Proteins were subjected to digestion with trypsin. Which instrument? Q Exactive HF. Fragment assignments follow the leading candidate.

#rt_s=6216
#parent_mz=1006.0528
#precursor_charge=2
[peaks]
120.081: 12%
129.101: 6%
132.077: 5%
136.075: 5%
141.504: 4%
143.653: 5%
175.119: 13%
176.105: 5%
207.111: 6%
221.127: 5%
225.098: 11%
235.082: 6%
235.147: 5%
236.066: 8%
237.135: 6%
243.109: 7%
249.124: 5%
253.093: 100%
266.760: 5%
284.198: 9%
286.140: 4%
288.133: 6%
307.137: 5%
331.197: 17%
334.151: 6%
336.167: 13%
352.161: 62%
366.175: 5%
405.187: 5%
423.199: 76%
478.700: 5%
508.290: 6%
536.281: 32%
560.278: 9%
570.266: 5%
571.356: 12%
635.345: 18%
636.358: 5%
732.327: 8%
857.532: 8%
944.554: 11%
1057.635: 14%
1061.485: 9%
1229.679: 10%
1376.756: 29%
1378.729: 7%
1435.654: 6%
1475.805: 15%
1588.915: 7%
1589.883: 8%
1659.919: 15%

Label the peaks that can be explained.
253.093 = b(2); 423.199 = b(4); 352.161 = b(3); 536.281 = b(5); 1376.756 = y(13); 635.345 = b(6); 1475.805 = y(14); 1659.919 = y(16); 1057.635 = y(10); 175.119 = y(1); 120.081 = Imm-F; 571.356 = y(5); 225.098 = a(2); 944.554 = y(9); 1229.679 = y(12); 284.198 = internal VAL; 857.532 = y(8); 1588.915 = y(15); 334.151 = b(3)-18; 508.290 = a(5); 235.082 = b(2)-18; 237.135 = internal HV; 405.187 = b(4)-18; 286.140 = internal GDI

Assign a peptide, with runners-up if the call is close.
DHVALVFGDISGTKPVLSR - secure, 99%

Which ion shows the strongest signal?
mz=253.093; ion=b(2); description=the first 2 residues (DH), charge 1+